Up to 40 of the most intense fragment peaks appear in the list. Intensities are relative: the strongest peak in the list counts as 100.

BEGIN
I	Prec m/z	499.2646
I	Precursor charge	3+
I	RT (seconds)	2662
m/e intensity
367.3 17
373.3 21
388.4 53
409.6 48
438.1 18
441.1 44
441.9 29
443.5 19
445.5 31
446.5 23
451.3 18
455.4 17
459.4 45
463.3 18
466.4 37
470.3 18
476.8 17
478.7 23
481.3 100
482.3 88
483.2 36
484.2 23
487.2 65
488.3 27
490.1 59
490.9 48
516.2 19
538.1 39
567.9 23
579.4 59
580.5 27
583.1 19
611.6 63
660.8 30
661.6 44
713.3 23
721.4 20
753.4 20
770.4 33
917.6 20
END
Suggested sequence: AN(deam)GYKDAPVIVYGK
P(correct): 90%
PTMs: deamidation on N2
Monoisotopic mass: 1494.7718 Da
Mass error: +0.1 ppm
Intensity explained: 34%
Cleavages seen: 7 of 13
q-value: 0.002
Neutral mass: 1494.772 Da
Peak identities:
mz,ion
367.3,y3
388.4,y7++
409.6,b8++
459.4,b9++
466.4,y4
481.3,y9++
516.2,b10++
579.4,y5
580.5,y5 M+1
713.3,y13++
721.4,b7
917.6,b9

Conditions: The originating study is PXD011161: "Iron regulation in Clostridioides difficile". Sample from Clostridioides difficile 050-P50-2011. Experimental condition: material: cells (cytoplasmic proteome); genotype: wild type; treatment: low iron; dose: 0.2 µM iron; time: exponential growth phase; medium: Clostridium difficile minimal medium (CDMM). The enzyme used for digestion was trypsin. Instrument: LTQ Orbitrap Elite (fragmentation by CID). Low-resolution MS/MS; allow 0.5 m/z on fragment masses.